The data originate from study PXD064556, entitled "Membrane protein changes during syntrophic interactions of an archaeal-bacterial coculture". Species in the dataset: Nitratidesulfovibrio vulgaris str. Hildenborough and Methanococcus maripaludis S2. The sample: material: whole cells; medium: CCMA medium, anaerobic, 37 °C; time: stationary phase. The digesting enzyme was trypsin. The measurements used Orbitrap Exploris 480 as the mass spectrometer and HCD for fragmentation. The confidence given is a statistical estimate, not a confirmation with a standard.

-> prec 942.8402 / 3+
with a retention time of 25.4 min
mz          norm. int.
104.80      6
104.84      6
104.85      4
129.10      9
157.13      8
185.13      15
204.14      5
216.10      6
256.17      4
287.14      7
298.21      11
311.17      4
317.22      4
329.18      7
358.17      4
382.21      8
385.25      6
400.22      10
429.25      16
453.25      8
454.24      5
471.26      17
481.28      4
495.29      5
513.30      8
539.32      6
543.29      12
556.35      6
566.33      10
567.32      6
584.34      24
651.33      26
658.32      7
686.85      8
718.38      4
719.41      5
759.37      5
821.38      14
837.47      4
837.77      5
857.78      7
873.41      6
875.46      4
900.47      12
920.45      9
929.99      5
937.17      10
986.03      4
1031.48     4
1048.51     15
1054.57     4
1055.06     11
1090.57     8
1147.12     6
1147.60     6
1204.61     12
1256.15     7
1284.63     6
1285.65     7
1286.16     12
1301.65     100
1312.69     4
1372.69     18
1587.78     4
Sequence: KKYDLAHIESGAIFREHIGGGTELGK (confidence 0.90)
Modifications: none; Monoisotopic mass: 2825.4824 Da; Mass error: +5.8 ppm; Explained intensity: 12%; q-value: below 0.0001; Protein match: Adenylate kinase (adk, Q72AR0); Location: 22-47; Protein's organism: Nitratidesulfovibrio vulgaris
Assignments: b2(2+) at 129.10, y2 at 204.14, y3 at 317.22, y8 at 718.38, b6 at 719.41, b16(2+) at 929.99, precursor-17(3+) at 937.17, y19(2+) at 986.03, b18(2+) at 1055.06, y24(2+) at 1285.65, y24(2+)+i at 1286.16